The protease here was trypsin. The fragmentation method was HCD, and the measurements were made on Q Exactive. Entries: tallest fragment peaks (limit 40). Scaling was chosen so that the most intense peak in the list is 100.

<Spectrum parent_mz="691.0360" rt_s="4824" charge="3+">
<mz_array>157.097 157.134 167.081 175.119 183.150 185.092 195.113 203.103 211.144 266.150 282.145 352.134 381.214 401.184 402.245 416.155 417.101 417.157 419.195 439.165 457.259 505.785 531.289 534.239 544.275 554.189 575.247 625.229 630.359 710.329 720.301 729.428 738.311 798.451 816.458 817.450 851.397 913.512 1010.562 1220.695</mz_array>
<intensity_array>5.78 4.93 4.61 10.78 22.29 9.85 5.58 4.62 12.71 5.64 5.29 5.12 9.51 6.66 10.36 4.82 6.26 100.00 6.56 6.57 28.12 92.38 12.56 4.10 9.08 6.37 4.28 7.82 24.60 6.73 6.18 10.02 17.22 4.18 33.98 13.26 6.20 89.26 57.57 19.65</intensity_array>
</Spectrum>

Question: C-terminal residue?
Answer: Arginine (R)

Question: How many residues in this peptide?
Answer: It contains 19 residues.

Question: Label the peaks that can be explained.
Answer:
m/z 175.119: y1 +R
m/z 402.245: y3 +QV
m/z 531.289: y4 +E
m/z 266.150: y4^2
m/z 630.359: y5 +V
m/z 729.428: y6 +V
m/z 816.458: y7 +S
m/z 913.512: y8 +P
m/z 457.259: y8^2
m/z 1010.562: y9 +P
m/z 505.785: y9^2
m/z 1220.695: y11 +PL
m/z 575.247: b6
m/z 738.311: b7 +Y
m/z 851.397: b8 +I
m/z 798.451: y7-H2O
m/z 282.145: b3-H2O
m/z 720.301: b7-H2O
m/z 157.134: a2
m/z 157.097: PS-CO internal
m/z 167.081: PS-H2O internal
m/z 183.150: IP-CO internal
m/z 185.092: PS internal
m/z 195.113: PP internal
m/z 211.144: IP internal
m/z 352.134: MGY internal
m/z 381.214: PPSV internal
m/z 439.165: SMGY internal

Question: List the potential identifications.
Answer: {"IADSMGYIPLPPSVVEQVR": "99%"}